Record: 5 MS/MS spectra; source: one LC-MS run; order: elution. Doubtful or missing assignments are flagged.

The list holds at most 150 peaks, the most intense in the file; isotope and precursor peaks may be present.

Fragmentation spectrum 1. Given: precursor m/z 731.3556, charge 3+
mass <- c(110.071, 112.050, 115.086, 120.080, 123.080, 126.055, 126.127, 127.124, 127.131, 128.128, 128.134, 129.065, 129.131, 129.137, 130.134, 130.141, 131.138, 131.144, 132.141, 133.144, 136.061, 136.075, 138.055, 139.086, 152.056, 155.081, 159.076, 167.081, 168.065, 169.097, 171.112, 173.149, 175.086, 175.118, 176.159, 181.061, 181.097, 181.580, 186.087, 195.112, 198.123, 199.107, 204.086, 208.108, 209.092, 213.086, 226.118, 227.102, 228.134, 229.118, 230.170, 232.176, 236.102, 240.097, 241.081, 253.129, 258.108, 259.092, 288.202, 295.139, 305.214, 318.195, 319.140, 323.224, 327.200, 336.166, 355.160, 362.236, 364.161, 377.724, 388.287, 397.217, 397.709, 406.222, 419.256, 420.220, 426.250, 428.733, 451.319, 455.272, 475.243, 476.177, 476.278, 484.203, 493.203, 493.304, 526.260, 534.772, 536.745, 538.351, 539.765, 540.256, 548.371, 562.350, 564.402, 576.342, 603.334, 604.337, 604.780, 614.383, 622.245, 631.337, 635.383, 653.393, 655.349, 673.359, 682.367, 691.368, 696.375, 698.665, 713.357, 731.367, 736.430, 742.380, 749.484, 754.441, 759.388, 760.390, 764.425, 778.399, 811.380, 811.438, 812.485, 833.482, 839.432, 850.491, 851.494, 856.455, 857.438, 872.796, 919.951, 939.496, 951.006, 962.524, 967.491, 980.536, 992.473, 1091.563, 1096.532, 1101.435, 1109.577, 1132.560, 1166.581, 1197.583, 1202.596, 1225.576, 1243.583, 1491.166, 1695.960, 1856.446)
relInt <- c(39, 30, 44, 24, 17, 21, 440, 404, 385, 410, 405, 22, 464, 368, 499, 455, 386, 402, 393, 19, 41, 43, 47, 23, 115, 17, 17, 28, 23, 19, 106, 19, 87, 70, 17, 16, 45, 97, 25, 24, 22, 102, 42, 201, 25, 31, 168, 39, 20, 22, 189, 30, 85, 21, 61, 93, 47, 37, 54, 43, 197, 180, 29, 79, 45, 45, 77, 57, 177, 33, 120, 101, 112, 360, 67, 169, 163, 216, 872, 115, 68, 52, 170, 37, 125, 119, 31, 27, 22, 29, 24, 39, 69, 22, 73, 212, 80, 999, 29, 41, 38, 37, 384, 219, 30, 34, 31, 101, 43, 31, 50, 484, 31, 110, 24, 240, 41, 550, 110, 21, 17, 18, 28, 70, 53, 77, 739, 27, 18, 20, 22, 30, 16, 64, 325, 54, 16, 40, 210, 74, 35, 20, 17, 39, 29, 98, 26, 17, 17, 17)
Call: unknown

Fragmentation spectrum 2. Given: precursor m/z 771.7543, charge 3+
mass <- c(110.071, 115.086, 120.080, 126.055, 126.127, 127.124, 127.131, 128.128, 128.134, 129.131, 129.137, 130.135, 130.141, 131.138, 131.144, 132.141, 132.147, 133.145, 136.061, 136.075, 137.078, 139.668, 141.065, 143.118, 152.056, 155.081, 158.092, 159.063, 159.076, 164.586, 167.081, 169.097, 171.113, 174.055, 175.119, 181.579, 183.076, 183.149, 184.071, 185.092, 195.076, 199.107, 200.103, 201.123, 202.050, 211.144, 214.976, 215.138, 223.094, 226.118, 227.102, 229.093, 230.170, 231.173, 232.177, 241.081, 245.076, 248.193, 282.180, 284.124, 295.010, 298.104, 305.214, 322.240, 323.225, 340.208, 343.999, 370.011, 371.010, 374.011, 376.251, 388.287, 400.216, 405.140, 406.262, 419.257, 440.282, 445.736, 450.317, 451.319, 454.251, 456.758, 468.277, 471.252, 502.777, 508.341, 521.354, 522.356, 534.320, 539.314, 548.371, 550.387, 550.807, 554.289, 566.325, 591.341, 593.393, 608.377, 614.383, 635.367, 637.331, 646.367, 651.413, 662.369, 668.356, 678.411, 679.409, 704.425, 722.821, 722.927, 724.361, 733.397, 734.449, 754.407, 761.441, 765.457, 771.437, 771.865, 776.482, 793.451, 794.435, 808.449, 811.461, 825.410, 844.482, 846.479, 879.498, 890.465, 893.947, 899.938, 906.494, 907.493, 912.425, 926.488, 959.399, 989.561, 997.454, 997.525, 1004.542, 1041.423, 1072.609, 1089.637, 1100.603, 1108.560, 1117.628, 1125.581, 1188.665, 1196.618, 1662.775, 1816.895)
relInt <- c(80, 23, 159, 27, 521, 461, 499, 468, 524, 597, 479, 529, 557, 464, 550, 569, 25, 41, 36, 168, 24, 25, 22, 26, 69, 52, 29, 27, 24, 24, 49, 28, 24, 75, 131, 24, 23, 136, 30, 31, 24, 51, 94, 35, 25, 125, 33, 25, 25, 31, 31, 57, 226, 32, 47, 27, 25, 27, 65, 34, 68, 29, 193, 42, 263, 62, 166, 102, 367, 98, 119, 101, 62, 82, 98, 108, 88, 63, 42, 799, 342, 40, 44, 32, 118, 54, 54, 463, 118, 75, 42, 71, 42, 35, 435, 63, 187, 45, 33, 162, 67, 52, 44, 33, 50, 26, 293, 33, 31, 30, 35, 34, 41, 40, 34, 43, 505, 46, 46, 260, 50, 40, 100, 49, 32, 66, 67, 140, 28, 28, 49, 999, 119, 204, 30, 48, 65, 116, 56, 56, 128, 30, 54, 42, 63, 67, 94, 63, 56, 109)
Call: (tmtpro)-NFINNPLAQADW(diox)AAK(tmtpro)
Conf.: probable
Share of listed intensity explained: 64%
Fragment ions: 907.493 [b_5], 451.319 [y_1], 129.131 [reporter], 132.141 [reporter], 130.141 [reporter], 131.144 [reporter], 130.135 [reporter], 128.134 [reporter], 126.127 [reporter], 127.131 [reporter], 129.137 [reporter], 128.128 [reporter], 131.138 [reporter], 522.356 [y_2], 127.124 [reporter], 566.325 [b_2], 679.409 [b_3], 793.451 [b_4], 926.488 [y_5], 305.214 [tag ion], 593.393 [y_3], 120.080 [imm. F], 890.465 [b_5-NH3], 183.149 [internal-PL-CO], 211.144 [internal-PL], 997.525 [y_6], 419.257 [b_1], 811.461 [y_4], 200.103 [internal-AQ], 1188.665 [b_8], 405.140 [internal-ADW(diox)], 1125.581 [y_7], 879.498 [a_5], 282.180 [internal-PLA], 1117.628 [b_7], 1196.618 [y_8], 229.093 [internal-NN], 1004.542 [b_6], 1100.603 [b_7-NH3], 794.435 [y_4-NH3], 651.413 [a_3], 765.457 [a_4], 1108.560 [y_7-NH3], 133.145 [reporter], 554.289 [y_7-H2O^2+], 1089.637 [a_7], 132.147 [reporter]

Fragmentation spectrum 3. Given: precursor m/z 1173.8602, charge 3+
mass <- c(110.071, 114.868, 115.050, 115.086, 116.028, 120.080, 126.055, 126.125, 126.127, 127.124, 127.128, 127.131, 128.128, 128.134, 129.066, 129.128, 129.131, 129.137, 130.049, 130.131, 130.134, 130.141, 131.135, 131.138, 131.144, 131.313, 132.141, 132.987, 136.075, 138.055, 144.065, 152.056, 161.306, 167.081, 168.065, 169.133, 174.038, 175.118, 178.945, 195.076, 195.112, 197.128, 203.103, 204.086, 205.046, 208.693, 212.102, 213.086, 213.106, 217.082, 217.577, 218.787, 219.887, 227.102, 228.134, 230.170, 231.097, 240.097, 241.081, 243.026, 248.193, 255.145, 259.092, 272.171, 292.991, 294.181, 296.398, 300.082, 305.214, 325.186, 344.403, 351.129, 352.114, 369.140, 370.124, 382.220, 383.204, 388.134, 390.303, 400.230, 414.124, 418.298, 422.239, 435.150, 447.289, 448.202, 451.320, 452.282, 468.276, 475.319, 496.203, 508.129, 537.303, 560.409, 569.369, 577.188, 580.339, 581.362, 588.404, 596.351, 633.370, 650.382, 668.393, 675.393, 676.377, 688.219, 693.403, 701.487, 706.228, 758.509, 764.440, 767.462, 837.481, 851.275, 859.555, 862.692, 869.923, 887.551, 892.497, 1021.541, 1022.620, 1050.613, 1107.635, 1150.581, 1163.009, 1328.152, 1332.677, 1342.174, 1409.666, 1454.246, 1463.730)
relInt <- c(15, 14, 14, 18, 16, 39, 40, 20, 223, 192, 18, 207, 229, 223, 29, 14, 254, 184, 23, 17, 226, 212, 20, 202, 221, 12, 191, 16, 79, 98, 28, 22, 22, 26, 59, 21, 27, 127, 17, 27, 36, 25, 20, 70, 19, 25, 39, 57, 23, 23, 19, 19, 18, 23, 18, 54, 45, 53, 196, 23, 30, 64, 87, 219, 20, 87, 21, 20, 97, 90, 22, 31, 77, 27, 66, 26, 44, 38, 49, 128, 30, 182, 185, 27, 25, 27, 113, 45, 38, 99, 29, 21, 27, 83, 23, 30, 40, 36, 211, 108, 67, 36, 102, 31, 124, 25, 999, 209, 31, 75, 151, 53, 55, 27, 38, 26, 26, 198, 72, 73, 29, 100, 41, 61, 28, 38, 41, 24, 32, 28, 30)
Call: (tmtpro)-IGLLGEYGGDS(ph)DYEEEEEEEQAPPVQPR
Conf.: favoured
Runners-up: (tmtpro)-IGLLGEYGGDSDY(ph)EEEEEEEQAPPVQPR, outside chance
The fragments leave the site open.
Fragment ions (best match): 693.403 [y_6], 129.131 [reporter], 128.128 [reporter], 130.134 [reporter], 126.127 [reporter], 128.134 [reporter], 131.144 [reporter], 272.171 [y_2], 130.141 [reporter], 588.404 [b_3], 701.487 [b_4], 127.131 [reporter], 131.138 [reporter], 887.551 [b_6], 241.081 [internal-EE-H2O], 127.124 [reporter], 132.141 [reporter], 422.239 [internal-PPVQ], 129.137 [reporter], 418.298 [b_1], 764.440 [y_7], 400.230 [y_3], 175.118 [y_1], 676.377 [y_6-NH3], 596.351 [y_5], 1050.613 [b_7], 475.319 [b_2], 305.214 [tag ion], 325.186 [internal-PVQ], 294.181 [internal-PPV], 259.092 [internal-EE], 560.409 [a_3], 136.075 [imm. Y], 758.509 [b_5], 1021.541 [y_9], 892.497 [y_8], 370.124 [internal-EEE-H2O], 255.145 [y_2-NH3], 1150.581 [y_10], 390.303 [a_1], 231.097 [internal-EE-CO], 383.204 [y_3-NH3], 1107.635 [b_8], 388.134 [internal-EEE], 859.555 [a_6], 195.112 [internal-PP], 1463.730 [b_12-H3PO4], 1022.620 [a_7], 382.220 [y_3-H2O], 197.128 [internal-PV], 169.133 [internal-PV-CO], 131.135 [reporter], 126.125 [reporter], 127.128 [reporter], 228.134 [internal-VQ], 130.131 [reporter], 129.128 [reporter], 115.050 [internal-GG]

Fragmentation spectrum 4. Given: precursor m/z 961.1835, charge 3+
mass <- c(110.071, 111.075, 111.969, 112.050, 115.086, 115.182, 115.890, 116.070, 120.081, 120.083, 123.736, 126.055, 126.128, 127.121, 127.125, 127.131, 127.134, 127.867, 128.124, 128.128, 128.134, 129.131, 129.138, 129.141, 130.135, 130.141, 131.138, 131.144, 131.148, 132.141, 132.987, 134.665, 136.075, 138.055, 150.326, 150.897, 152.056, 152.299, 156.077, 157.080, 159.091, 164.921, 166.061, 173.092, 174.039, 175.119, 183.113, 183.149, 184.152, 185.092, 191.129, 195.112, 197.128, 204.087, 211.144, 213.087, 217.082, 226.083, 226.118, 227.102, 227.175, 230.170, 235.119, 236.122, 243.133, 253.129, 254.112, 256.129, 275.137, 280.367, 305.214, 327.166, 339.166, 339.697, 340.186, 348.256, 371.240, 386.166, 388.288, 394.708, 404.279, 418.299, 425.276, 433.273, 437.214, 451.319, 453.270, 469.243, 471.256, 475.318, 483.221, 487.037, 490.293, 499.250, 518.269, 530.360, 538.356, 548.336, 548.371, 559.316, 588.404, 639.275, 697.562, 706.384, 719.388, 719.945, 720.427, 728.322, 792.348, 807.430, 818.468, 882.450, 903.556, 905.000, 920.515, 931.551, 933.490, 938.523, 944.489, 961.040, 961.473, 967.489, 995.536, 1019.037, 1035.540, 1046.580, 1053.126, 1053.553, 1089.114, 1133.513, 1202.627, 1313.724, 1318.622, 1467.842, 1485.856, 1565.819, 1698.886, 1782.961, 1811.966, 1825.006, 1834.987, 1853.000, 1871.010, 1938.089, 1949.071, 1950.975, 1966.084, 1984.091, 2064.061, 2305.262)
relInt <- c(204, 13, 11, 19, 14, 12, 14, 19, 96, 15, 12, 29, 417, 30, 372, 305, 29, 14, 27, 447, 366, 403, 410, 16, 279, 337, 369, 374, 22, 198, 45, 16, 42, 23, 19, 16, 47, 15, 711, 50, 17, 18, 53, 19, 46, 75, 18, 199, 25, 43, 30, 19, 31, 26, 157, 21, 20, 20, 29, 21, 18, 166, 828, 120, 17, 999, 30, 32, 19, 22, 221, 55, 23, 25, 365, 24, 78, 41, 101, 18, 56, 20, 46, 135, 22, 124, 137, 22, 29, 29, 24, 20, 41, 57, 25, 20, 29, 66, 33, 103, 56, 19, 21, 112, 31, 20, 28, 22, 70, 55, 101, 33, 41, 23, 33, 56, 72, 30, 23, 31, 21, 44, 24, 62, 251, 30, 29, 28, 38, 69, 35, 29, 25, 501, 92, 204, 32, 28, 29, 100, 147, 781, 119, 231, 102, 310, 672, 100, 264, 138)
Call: (tmtpro)-QGS(ph)FTIDK(tmtpro)PSSNIPIELIPH
Conf.: probable
Runners-up: (tmtpro)-QGSFT(ph)IDK(tmtpro)PSSNIPIELIPH, outside chance
The fragments leave the site open.
Share of listed intensity explained: 78%
Fragment ions (best match): 253.129 [y_2], 235.119 [y_2-H2O], 1853.000 [b_12-H3PO4], 156.077 [y_1], 1966.084 [b_13-H3PO4], 1467.842 [b_8-H3PO4], 128.128 [reporter], 126.128 [reporter], 129.138 [reporter], 129.131 [reporter], 131.144 [reporter], 127.125 [reporter], 131.138 [reporter], 128.134 [reporter], 340.186 [internal-PIE], 130.141 [reporter], 1950.975 [b_12], 127.131 [reporter], 130.135 [reporter], 2064.061 [b_13], 1035.540 [b_7-H3PO4], 305.214 [tag ion], 1565.819 [b_8], 110.071 [imm. H], 183.149 [internal-IP-CO], 132.141 [reporter], 211.144 [internal-IP], 2305.262 [b_16-H3PO4], 453.270 [internal-IPIE], 433.273 [b_1], 236.122 [y_2-H2O isotope], 706.384 [b_4-H3PO4], 559.316 [b_3-H3PO4], 818.468 [y_7], 120.081 [imm. F], 1133.513 [b_7], 548.336 [internal-DK(tmtpro)], 499.250 [internal-PSSNI], 931.551 [y_8], 807.430 [b_5-H3PO4], 157.080 [y_1 isotope], 967.489 [b_12-NH3^2+], 185.092 [internal-PS], 490.293 [b_2], 386.166 [internal-PSSN], 1202.627 [y_11-NH3], 920.515 [b_6-H3PO4], 127.121 [reporter], 127.134 [reporter], 128.124 [reporter], 184.152 [internal-IP-CO isotope], 131.148 [reporter], 530.360 [internal-K(tmtpro)P], 639.275 [b_3-H2O], 227.175 [internal-LI], 243.133 [internal-IE], 129.141 [reporter], 111.075 [imm. H isotope]

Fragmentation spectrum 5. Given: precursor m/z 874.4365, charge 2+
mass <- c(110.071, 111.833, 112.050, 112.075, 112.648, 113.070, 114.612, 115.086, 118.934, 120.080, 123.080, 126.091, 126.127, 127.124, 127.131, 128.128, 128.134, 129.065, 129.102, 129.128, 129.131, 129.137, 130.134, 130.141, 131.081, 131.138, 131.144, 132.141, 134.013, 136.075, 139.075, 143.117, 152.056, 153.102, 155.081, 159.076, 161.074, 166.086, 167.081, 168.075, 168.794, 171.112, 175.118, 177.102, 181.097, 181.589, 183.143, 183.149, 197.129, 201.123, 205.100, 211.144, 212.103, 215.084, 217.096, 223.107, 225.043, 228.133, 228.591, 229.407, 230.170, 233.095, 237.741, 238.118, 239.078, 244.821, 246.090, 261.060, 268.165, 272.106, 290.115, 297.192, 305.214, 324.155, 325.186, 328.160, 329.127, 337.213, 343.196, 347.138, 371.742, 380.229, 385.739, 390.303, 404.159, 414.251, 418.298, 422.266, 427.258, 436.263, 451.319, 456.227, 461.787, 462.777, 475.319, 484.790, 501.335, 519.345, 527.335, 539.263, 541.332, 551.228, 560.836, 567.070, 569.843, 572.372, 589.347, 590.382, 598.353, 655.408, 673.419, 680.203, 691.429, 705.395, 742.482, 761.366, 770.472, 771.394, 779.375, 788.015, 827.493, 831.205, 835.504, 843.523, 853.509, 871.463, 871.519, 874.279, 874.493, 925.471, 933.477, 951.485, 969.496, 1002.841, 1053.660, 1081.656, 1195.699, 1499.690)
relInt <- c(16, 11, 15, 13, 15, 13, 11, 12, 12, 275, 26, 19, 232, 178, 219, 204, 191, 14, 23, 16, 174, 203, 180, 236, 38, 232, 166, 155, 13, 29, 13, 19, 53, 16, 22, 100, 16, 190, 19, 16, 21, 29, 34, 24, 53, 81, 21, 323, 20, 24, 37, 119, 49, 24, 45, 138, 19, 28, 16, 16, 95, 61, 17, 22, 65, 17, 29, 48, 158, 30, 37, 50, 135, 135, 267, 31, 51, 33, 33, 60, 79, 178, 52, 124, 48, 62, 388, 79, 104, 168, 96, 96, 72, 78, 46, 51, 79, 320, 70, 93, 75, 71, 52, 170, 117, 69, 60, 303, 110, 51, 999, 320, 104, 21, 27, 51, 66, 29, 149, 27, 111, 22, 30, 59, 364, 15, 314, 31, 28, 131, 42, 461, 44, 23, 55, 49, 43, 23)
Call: (tmtpro)-LTAT(ph)PTPLGGMTGF
Conf.: secure
Share of listed intensity explained: 64%
Fragment ions: 673.419 [b_4-H3PO4], 951.485 [b_6-H2O], 418.298 [b_1], 183.149 [internal-PL-CO], 519.345 [b_2], 871.519 [b_6-H3PO4], 590.382 [b_3], 120.080 [imm. F], 325.186 [internal-PLGG], 130.141 [reporter], 126.127 [reporter], 131.138 [reporter], 127.131 [reporter], 128.128 [reporter], 129.137 [reporter], 128.134 [reporter], 166.086 [y_1], 130.134 [reporter], 127.124 [reporter], 129.131 [reporter], 131.144 [reporter], 268.165 [internal-PLG], 132.141 [reporter], 779.375 [y_8], 223.107 [y_2], 305.214 [tag ion], 324.155 [y_3], 390.303 [a_1], 211.144 [internal-PL], 159.076 [internal-TG], 456.227 [internal-PLGGM], 501.335 [b_2-H2O], 551.228 [y_6-H2O], 572.372 [b_3-H2O], 770.472 [b_5-H3PO4], 233.095 [internal-MT], 347.138 [internal-GGMT], 761.366 [y_8-H2O], 1081.656 [b_8-H3PO4], 969.496 [b_6], 1195.699 [b_10-H3PO4], 131.081 [internal-TG-CO], 205.100 [internal-MT-CO], 290.115 [internal-GMT], 272.106 [internal-GMT-H2O], 171.112 [internal-LG], 771.394 [b_4], 246.090 [internal-GGM], 228.133 [internal-LGG], 215.084 [internal-MT-H2O], 143.117 [internal-LG-CO], 129.128 [reporter]

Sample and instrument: This one is from Mus musculus. Proteolysis: trypsin. Mass spectrometer: Orbitrap Fusion Lumos.